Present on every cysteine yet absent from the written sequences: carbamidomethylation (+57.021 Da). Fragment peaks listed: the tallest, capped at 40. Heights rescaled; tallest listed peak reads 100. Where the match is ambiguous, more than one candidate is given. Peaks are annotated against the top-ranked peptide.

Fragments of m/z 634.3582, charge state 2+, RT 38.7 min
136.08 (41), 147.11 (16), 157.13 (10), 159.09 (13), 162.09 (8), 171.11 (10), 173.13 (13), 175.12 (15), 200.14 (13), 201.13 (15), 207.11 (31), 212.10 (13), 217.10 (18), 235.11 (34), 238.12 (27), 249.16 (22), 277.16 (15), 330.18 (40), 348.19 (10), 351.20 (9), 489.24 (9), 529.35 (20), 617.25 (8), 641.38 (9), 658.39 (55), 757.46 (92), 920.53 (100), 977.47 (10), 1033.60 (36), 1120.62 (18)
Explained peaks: 175.12 is y1 +R; 529.35 is y4 +QLI; 658.39 is y5 +E; 757.46 is y6 +V; 920.53 is y7 +Y; 1033.60 is y8 +L; 1120.62 is y9 +S; 235.11 is b2 +FS; 348.19 is b3 +L; 217.10 is b2-H2O; 330.18 is b3-H2O; 207.11 is a2; 249.16 is internal LY-CO; 277.16 is internal LY; 136.08 is immonium Y
Candidate peptides:
  FSLYVEQLIR 0.99
Elemental formula: C60H94N14O16
Calculated monoisotopic mass: 1266.6972 Da
Error: +3.6 ppm
Explained intensity: 75%
Observed mass: 1266.702 Da

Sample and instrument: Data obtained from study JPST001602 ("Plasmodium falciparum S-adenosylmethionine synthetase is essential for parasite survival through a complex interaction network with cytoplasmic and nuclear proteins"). Sample conditions: organism: Plasmodium falciparum; strain: NF54; extract: streptavidin pull-down of biotinylated proteins; method: nanoLC-MS/MS Orbitrap Exploris 480 DDA positive mode. Protein digestion was performed with trypsin. These are HCD spectra.